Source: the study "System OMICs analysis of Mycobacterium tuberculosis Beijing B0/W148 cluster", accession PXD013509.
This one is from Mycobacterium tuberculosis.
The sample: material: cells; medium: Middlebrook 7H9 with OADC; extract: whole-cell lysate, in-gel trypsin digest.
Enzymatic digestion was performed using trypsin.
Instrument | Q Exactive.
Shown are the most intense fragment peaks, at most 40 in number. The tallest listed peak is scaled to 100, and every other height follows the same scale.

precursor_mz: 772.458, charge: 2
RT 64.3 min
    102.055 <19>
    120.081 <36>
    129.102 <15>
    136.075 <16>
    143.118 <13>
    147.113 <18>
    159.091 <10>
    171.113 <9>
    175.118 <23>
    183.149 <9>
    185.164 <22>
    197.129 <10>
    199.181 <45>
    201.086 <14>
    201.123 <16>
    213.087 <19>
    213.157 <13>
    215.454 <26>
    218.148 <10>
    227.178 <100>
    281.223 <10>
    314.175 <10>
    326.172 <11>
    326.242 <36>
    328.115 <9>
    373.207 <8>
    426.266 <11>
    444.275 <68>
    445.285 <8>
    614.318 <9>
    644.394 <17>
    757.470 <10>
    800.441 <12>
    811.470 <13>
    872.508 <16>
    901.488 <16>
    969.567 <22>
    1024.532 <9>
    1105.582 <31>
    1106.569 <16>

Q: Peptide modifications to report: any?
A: No, nothing to report.

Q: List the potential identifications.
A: LLVIGFTGGEIPTVK [almost certain, 99%]

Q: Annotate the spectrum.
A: 102.055 (immonium E), 120.081 (immonium F), 129.102 (y1-H2O), 143.118 (internal IG-CO), 147.113 (y1), 171.113 (internal IG), 185.164 (internal LV-CO), 199.181 (a2), 201.123 (internal TV), 213.157 (internal LV), 227.178 (b2), 326.242 (b3), 426.266 (y4-H2O), 444.275 (y4), 800.441 (y8), 901.488 (y9), 1105.582 (y11)

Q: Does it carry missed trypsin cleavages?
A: The peptide contains none.